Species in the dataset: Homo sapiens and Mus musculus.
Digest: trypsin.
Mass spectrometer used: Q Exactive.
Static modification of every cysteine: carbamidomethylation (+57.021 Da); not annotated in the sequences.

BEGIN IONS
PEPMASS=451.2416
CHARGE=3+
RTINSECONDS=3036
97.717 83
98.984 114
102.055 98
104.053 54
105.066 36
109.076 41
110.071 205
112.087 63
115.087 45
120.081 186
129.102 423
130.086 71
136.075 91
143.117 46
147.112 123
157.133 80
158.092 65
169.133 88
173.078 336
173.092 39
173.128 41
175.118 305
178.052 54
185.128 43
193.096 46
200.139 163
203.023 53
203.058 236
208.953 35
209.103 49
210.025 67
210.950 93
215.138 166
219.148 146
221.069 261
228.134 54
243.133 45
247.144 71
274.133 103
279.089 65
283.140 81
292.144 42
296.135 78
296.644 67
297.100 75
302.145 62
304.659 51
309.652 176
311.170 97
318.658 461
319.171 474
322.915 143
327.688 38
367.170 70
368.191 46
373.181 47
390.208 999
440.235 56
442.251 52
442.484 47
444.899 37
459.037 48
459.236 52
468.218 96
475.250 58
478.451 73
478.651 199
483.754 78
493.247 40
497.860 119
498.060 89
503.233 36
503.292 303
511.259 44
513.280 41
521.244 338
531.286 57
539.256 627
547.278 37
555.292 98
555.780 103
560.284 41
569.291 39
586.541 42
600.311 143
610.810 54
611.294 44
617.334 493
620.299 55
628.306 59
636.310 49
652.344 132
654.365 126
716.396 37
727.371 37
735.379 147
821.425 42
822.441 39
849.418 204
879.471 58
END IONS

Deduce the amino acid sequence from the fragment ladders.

The neutral mass calculated from the precursor m/z 451.2416 and charge 3+ is 1350.703 Da.

The y ladder begins at 19.018 (water plus a proton) and is read from the C-terminus:
y1 175.118: +156.100 = R
y3 319.171: +144.053 = possibly G + S
y4 390.208: +71.037 = A
y5 503.292: +113.084 = L/I
y6 617.334: +114.042 = N
y7 716.396: +99.062 = V
Gap between the last y ion and the whole peptide (MH+): 635.31 = residues left unassigned

The b series goes from the N-terminus, and its starting value is a proton (1.007):
b? 296.135: +295.128 = residues left unassigned
b? 367.170: +71.035 = A
b? 468.218: +101.048 = T
b? 539.256: +71.038 = A
b? 636.310: +97.054 = P
b? 735.379: +99.069 = V
b? 849.418: +114.039 = N

So far the sequence reads [295.128 Da]ATAPVNLA[144.053 Da]R, with masses in place of the unread parts. Each L may be isoleucine.

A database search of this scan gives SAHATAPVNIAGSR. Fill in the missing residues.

295.128 = SAH (calculated 295.128)
144.053 = GS (calculated 144.053)
The whole peptide comes to 1350.700 Da, against 1350.703 measured.

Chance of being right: 99%
Peak assignments:
immonium H 110.071
immonium R-NH3 112.087
internal IA-CO 157.133
y(1)-NH3 158.092
internal AT 173.092
y(1) 175.118
internal IA 185.128
internal NI-CO 200.139
internal AH 209.103
internal NI 228.134
b(3) 296.135
y(3)-NH3 302.145
b(7)-H2O²⁺ 309.652
internal PVN 311.170
b(7)²⁺ 318.658
y(3) 319.171
b(4) 367.170
b(8)²⁺ 368.191
y(4)-NH3 373.181
y(4) 390.208
b(5) 468.218
y(5) 503.292
a(6) 511.259
b(6)-H2O 521.244
b(6) 539.256
y(6)-NH3 600.311
y(6) 617.334
b(7) 636.310
y(7) 716.396
b(8) 735.379
a(9) 821.425
b(9) 849.418